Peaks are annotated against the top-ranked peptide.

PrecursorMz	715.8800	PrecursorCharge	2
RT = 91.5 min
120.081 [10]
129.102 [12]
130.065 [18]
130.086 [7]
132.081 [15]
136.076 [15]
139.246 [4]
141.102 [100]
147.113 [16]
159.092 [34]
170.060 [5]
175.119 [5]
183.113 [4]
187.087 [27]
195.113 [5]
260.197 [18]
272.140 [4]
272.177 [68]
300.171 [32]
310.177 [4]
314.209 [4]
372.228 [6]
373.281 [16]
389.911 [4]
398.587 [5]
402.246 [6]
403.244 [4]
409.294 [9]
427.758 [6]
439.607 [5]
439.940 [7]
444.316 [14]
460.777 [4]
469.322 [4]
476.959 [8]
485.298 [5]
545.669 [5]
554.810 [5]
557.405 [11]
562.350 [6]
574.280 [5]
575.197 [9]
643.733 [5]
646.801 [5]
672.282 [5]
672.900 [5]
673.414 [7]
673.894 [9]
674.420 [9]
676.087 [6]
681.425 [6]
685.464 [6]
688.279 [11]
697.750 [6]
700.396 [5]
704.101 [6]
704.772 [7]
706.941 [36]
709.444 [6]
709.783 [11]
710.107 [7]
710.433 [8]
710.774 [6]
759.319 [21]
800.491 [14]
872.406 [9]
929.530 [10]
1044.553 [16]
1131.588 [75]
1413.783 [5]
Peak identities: 147.11 [y1 +K], 260.20 [y2 +L], 373.28 [y3 +I], 444.32 [y4 +A], 557.41 [y5 +L], 685.46 [y6 +Q], 800.49 [y7 +D], 929.53 [y8 +E], 1044.55 [y9 +D], 1131.59 [y10 +S], 300.17 [b2 +LW], 129.10 [y1-18], 130.09 [y1-17], 272.18 [a2], 159.09 [imm. W]
Proposed peptide: LWSDEDQLAILK
Certainty: 99%
Molecular formula: C65H103N15O21
Monoisotopic mass: 1429.7453 Da
Share of listed intensity explained: 40%
Precursor neutral mass: 1429.745 Da

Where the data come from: The study identifies Nicotiana benthamiana proteins that bind RNA fragments or signal sequences involved in selective small-RNA accumulation. RNA baits were used to trap interacting proteins, which were then identified by LC-MS/MS. Experimental condition: organism: Nicotiana benthamiana. Digest: trypsin. Fragmentation by HCD; spectra measured on Orbitrap Exploris 480.